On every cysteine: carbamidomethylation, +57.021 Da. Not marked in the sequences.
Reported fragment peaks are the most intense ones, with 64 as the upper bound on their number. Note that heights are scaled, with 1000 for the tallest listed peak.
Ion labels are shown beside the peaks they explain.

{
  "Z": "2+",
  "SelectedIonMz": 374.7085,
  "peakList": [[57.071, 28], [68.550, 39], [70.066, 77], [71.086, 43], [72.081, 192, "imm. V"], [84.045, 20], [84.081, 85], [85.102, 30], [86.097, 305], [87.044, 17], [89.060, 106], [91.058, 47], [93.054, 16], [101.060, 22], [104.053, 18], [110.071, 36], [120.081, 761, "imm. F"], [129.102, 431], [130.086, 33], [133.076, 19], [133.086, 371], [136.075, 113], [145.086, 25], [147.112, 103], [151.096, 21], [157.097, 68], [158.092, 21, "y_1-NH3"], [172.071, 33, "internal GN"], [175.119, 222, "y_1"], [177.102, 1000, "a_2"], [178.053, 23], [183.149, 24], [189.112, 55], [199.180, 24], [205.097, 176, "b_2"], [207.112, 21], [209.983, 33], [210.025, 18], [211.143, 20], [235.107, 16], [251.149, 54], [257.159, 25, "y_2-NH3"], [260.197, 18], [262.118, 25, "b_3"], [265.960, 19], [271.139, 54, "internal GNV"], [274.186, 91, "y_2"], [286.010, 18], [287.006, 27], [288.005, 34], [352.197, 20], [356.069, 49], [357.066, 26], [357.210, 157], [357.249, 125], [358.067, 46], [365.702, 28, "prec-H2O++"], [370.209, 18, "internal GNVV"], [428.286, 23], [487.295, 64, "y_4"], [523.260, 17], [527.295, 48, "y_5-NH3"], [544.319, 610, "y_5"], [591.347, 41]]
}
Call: GFGNVVR
ID confidence: fair, 75%
Other contenders: none in contention

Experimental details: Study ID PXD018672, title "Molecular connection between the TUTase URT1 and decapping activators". Organism of origin: Arabidopsis thaliana. The protease here was trypsin.